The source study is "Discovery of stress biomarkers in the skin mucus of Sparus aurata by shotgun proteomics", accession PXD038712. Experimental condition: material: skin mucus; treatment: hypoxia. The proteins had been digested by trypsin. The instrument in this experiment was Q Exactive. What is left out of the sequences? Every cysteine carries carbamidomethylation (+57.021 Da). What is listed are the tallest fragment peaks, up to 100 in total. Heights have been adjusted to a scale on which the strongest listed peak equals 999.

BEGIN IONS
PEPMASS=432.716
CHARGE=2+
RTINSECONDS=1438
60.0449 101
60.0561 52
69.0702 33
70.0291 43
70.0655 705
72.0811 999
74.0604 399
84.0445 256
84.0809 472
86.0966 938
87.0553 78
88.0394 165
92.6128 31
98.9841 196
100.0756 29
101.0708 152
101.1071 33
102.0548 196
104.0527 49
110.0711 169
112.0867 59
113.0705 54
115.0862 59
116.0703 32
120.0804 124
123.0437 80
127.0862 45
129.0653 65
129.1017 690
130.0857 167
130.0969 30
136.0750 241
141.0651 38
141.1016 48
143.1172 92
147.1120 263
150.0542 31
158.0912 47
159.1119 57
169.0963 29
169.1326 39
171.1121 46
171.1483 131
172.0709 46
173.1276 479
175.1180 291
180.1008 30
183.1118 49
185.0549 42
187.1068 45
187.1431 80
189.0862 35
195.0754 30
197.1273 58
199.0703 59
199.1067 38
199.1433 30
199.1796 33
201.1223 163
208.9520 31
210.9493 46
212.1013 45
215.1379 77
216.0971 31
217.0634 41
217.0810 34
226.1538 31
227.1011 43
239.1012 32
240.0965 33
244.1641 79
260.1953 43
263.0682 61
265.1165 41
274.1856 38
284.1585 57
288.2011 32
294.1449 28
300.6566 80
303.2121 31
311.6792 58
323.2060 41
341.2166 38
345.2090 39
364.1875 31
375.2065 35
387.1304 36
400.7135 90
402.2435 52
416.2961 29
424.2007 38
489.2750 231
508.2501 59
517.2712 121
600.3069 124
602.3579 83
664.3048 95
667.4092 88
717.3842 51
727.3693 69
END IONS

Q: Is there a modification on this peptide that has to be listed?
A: Yes. To report: oxidation on M1.

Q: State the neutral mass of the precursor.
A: 863.417 Da = 2 × (m/z − 1.00728).

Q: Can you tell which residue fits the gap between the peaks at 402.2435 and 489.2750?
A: The residue matching the gap of 87.0315 is serine (S), residue mass 87.0320.

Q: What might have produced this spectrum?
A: M[Oxidation]DLSQVR (0.98)

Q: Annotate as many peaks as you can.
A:
- 60.0449: immonium S
- 72.0811: immonium V
- 84.0445: immonium Q-NH3
- 86.0966: immonium L/I
- 88.0394: immonium D
- 101.0708: immonium Q
- 104.0527: immonium M
- 112.0867: immonium R-NH3
- 158.0912: y1-NH3
- 175.1180: y1
- 199.0703: b2-CH4SO
- 263.0682: b2
- 274.1856: y2
- 400.7135: p-CH4SO(2+)
- 402.2435: y3
- 424.2007: p-NH3(2+)
- 489.2750: y4
- 602.3579: y5
- 717.3842: y6

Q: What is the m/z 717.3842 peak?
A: The m/z 717.3842 peak is y6, meaning the last 6 residues (DLSQVR), charge 1+.

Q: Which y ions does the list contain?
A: y1, y2, y3, y4, y5 and y6.

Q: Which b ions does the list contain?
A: b2.